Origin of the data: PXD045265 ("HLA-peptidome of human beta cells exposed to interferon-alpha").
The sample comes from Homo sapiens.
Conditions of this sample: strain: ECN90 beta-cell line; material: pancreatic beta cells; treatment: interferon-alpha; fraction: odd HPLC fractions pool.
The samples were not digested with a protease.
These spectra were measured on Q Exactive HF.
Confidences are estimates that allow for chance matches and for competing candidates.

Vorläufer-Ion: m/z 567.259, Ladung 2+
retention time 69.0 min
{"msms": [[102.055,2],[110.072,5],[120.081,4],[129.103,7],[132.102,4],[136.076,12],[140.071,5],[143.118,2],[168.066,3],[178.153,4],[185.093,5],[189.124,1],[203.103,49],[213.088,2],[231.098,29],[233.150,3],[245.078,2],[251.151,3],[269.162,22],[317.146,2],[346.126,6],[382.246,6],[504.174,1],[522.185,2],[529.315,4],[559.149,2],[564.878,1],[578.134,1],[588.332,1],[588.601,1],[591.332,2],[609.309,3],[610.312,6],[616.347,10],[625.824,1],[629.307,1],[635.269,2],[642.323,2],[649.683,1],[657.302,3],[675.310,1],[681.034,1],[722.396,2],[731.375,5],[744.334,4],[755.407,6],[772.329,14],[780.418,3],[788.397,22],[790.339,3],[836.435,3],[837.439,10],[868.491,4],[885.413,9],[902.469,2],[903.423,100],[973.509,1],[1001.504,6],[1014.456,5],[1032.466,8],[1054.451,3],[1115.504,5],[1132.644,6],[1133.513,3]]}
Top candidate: TEDGDSFLHL 99%
Calculated monoisotopic mass: 1132.5037 Da
Explained intensity: 67%
Bond coverage: 9 of 9
Protein match: NF-kappa-B inhibitor alpha (NFKBIA, P25963)
Residues whose order the peaks leave open: none
Matched peaks: 132.10 -> y1 +L | 269.16 -> y2 +H | 382.25 -> y3 +L | 529.32 -> y4 +F | 616.35 -> y5 +S | 731.38 -> y6 +D | 788.40 -> y7 +G | 903.42 -> y8 +D | 1032.47 -> y9 +E | 231.10 -> b2 +TE | 346.13 -> b3 +D | 251.15 -> y2-H2O | 885.41 -> y8-H2O | 1014.46 -> y9-H2O | 213.09 -> b2-H2O | 203.10 -> a2 | 1133.51 -> precursor | 245.08 -> ED internal | 102.06 -> Imm-E | 110.07 -> Imm-H | 120.08 -> Imm-F